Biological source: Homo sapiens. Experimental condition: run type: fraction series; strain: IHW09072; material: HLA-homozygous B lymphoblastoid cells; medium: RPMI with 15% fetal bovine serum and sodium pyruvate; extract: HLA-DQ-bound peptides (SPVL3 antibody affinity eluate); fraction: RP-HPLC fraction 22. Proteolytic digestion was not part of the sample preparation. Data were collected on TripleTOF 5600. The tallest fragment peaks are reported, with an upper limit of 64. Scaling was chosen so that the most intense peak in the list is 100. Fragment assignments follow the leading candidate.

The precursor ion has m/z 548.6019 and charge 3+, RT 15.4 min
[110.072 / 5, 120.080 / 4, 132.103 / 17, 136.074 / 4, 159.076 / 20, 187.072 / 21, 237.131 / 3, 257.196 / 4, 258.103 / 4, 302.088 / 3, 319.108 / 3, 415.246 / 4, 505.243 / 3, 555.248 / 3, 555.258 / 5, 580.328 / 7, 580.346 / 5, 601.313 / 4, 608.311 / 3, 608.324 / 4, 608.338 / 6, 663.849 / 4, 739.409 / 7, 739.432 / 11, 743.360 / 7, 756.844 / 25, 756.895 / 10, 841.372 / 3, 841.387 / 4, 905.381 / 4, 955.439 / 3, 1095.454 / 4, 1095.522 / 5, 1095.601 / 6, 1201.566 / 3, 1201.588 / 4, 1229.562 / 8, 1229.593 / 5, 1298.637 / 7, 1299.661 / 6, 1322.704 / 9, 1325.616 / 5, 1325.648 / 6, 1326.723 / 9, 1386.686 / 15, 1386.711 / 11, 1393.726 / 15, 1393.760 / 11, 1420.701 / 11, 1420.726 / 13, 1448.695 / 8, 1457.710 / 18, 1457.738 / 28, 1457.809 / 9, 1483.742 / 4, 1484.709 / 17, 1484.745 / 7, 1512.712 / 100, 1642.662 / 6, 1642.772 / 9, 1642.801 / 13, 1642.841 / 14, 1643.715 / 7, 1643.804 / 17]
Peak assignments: y1 132.103 | a2 159.076 | b2 187.072 | y6 739.432 | b13(2+) 756.844 | b8-CH4SO 841.387 | b8 905.381 | b11 1229.562 | y10 1299.661 | y11-CH4SO 1322.704 | y11 1386.686 | y12 1457.738 | a13 1484.709 | b13 1512.712 | precursor 1643.804
Rank 1: DAASQRM(ox)EPRAPWI [probable, 90%]
Modified residues: oxidation on M7; Calculated monoisotopic mass: 1642.7886 Da; Mass error: -2.9 ppm; From protein: HLA class I histocompatibility antigen, A alpha chain (HLA-A, P04439); Position in protein: 63-76; Protein's organism: Homo sapiens; Precursor neutral mass: 1642.784 Da